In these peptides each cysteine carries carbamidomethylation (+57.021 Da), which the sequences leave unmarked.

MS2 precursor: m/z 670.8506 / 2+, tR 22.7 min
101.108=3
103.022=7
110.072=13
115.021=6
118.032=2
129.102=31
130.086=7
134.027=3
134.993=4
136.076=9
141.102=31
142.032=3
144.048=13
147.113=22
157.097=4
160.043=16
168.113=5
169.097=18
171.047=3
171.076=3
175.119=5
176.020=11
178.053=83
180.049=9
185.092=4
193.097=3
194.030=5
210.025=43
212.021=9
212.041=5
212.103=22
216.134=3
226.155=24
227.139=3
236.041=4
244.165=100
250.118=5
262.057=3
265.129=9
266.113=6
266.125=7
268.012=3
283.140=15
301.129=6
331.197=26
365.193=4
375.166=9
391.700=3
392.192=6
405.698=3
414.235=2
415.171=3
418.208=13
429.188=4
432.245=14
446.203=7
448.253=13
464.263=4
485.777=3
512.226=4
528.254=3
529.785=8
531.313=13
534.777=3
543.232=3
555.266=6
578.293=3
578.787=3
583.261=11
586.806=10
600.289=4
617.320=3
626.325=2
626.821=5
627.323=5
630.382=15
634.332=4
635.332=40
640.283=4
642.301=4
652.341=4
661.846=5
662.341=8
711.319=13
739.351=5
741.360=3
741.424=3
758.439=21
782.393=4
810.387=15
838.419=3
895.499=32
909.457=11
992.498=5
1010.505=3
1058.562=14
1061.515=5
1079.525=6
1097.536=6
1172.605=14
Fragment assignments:
y2+	244.165
y11++	635.332
y8+	895.499
a2+	141.102
y1-H2O+	129.102
y3+	331.197
y2-H2O+	226.155
y1+	147.113
PN internal	212.103
y7+	758.439
b2+	169.097
b7+	810.387
y6+	630.382
b3+	283.140
y9+	1058.562
y4+	432.245
y10+	1172.605
a4+	418.208
b6+	711.319
y5+	531.313
immonium H	110.072
y8++	448.253
b8+	909.457
b5+	583.261
y10++	586.806
b3-H2O+	265.129
PNY internal	375.166
immonium Y	136.076
parent-NH3++	662.341
y9++	529.785
y1-NH3+	130.086
b4+	446.203
HQ internal	266.125
a5+	555.266
b3-NH3+	266.113
b10-H2O+	1079.525
b10+	1097.536
YH internal	301.129
parent-H2O++	661.846
y11-NH3++ 13C	627.323
PNYHQV internal	739.351
b9-H2O+	992.498
y11-NH3++	626.821
HQVV internal	464.263
PNYHQ internal	640.283
SP internal	185.092
SP-CO internal	157.097
a7+	782.393
PNYH internal	512.226
YHQ internal	429.188
HQV internal	365.193
b9+	1010.505
immonium K	101.108
NYHQ internal	543.232
y10-NH3++	578.293
YHQV internal	528.254
b7++	405.698
y2-NH3+	227.139
NYH internal	415.171
y4-H2O+	414.235
y11-H2O++	626.325
Plausible peptides: {"APNYHQVVTSPK": "99%"}
Mods: none; Molecular formula: C60H93N17O18; Calculated monoisotopic mass: 1339.6884 Da; Mass error: -1.3 ppm; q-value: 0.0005

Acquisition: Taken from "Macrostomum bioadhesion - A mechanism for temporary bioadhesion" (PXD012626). The sample originates from Macrostomum lignano. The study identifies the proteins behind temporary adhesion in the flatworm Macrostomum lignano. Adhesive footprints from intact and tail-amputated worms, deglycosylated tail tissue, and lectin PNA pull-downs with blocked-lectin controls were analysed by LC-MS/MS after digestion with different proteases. The sample: strain: DV1; material: adhesive footprints. Protease: trypsin. Instrument: Q Exactive, HCD.